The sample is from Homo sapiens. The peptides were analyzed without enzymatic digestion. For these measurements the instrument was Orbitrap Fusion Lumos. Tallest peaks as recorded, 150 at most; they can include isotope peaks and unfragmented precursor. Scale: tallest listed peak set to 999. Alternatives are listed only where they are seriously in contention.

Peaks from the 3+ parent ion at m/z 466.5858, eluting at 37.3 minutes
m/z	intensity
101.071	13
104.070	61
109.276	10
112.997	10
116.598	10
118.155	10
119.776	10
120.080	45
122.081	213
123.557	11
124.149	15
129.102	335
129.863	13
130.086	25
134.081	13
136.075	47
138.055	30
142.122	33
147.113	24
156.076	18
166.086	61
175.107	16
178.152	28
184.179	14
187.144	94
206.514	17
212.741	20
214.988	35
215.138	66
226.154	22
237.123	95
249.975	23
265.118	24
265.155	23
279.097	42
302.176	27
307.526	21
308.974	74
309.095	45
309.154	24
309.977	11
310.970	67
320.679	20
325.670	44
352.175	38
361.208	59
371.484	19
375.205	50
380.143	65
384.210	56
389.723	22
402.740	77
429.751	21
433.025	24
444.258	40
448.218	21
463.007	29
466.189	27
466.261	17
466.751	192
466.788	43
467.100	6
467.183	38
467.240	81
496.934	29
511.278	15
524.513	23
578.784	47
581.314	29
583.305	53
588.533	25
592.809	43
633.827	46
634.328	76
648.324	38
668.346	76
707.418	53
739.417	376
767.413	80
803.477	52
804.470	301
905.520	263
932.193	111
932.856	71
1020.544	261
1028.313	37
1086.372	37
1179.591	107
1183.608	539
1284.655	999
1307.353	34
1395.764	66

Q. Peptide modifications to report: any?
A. No, nothing to report.

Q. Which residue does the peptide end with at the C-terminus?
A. K, that is, lysine.

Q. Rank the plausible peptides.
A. ITYDTPFKREK (confidence 99%)

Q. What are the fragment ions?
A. 147.113 y1; 707.418 y5; 804.470 y6; 402.740 y6^2; 905.520 y7; 1020.544 y8; 1183.608 y9; 1284.655 y10; 215.138 b2; 129.102 y1-18; 130.086 y1-17; 444.258 y7-18^2; 583.305 y9-18^2; 633.827 y10-18^2; 187.144 a2; 237.123 int TY-28; 265.118 int TY; 279.097 int YD; 380.143 int TYD; 120.080 imm F; 136.075 imm Y

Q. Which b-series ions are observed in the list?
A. b2.

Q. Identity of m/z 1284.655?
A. The m/z 1284.655 peak is y10, meaning the last 10 residues (TYDTPFKREK), charge 1+.

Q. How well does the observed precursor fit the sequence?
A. Using the theoretical m/z of 466.5856, one obtains an error of +0.4 ppm.

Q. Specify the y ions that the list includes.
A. y1, y5, y6, y7, y8, y9 and y10.